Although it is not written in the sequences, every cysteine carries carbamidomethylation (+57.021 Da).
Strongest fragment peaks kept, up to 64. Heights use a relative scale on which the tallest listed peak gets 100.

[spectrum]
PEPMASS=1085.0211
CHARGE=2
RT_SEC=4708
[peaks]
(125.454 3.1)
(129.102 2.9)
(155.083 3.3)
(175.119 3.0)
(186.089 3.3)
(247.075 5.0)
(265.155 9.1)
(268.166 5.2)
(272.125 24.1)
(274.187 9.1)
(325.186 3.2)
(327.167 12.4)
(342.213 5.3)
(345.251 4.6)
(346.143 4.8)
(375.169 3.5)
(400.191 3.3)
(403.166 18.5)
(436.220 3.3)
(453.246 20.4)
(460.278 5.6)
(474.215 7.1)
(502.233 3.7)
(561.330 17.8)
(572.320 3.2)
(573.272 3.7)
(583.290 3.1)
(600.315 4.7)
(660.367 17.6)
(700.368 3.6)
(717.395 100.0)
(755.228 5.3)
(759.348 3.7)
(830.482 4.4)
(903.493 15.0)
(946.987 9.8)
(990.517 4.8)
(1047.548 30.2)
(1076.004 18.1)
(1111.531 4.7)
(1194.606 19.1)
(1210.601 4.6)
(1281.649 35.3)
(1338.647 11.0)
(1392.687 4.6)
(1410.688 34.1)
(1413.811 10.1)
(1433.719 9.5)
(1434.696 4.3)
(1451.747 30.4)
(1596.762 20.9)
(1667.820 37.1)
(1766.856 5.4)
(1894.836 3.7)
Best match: GVDMVAWESFGSGWVTDVVK, probability 99%
Mods: none; Calculated mass: 2168.0248 Da; Precursor mass error: +1.3 ppm; Protein's organism: Brucella abortus; Precursor neutral mass: 2168.028 Da; Order taken from the database: G1-D3, G13-V15, V18-K20
Interpreted peaks: {"345.251": "y_3", "460.278": "y_4", "561.330": "y_5", "903.493": "y_8", "990.517": "y_9", "1047.548": "y_10", "1194.606": "y_11", "1281.649": "y_12", "1410.688": "y_13", "1596.762": "y_14", "1667.820": "y_15", "1766.856": "y_16", "272.125": "b_3", "403.166": "b_4", "502.233": "b_5", "573.272": "b_6", "759.348": "b_7", "1392.687": "y_13-H2O", "129.102": "a_2", "375.169": "a_4", "1076.004": "p-H2O(2+)", "247.075": "DM internal", "346.143": "VDM internal"}

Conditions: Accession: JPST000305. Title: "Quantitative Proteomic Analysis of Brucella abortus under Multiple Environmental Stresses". Origin (species): Brucella abortus. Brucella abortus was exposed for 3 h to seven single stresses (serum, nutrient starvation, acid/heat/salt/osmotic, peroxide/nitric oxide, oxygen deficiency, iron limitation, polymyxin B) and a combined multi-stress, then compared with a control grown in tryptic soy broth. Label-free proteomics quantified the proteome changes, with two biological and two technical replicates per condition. Cleaved with trypsin. Data acquired on Q Exactive.